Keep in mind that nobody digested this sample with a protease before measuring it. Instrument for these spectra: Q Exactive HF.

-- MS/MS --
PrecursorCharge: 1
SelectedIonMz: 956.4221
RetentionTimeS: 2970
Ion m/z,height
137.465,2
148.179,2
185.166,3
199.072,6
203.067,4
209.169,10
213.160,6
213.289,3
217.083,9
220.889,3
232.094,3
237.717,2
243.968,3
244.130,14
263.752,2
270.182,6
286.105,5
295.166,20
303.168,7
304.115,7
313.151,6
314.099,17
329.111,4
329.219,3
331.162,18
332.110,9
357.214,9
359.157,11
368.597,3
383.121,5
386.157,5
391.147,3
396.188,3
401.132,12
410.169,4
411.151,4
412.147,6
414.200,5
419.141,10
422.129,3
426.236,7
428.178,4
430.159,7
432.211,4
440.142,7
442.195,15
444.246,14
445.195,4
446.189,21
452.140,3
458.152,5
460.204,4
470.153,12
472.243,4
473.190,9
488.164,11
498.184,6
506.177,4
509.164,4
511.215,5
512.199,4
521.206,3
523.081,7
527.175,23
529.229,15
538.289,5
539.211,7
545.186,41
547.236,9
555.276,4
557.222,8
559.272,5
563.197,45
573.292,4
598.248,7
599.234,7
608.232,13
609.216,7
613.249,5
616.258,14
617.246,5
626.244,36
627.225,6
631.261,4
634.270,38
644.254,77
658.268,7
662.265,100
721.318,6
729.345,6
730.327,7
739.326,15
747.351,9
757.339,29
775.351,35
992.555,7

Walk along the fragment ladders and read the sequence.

The 1+ precursor ion, m/z 956.4221, has neutral mass 955.415 Da.

b ions in order from the N-terminus, measured from a proton (1.007):
b2 203.067: +202.060 = a gap (could be A + M, or C + V, or D + S, in either order)
b3 332.110: +129.043 = E
b4 419.141: +87.031 = S
b5 506.177: +87.036 = S
b6 563.197: +57.020 = G
b7 662.265: +99.068 = V
b8 775.351: +113.086 = L/I
Difference between MH+ less water and the last b ion: 163.06 = Y

The steps fix [202.060]ESSGVLY, where a mass stands for residues that they leave open. L is written for L/I.

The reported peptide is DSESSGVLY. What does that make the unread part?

DS weighs 202.059, for the gap of 202.060.
Its calculated mass is 955.413 Da, and the precursor gives 955.415.

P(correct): 99%
Explained peaks:
662.265,b7
644.254,b7-H2O
563.197,b6
545.186,b6-H2O
634.270,a7
775.351,b8
757.339,b8-H2O
295.166,y2
331.162,int(SSGV)
244.130,int(SGV)
401.132,b4-H2O
488.164,b5-H2O
419.141,b4
747.351,a8
332.110,b3
357.214,int(SGVL)
304.115,a3
270.182,int(GVL)
538.289,y5
203.067,b2
506.177,b5
232.094,int(SSG)
391.147,a4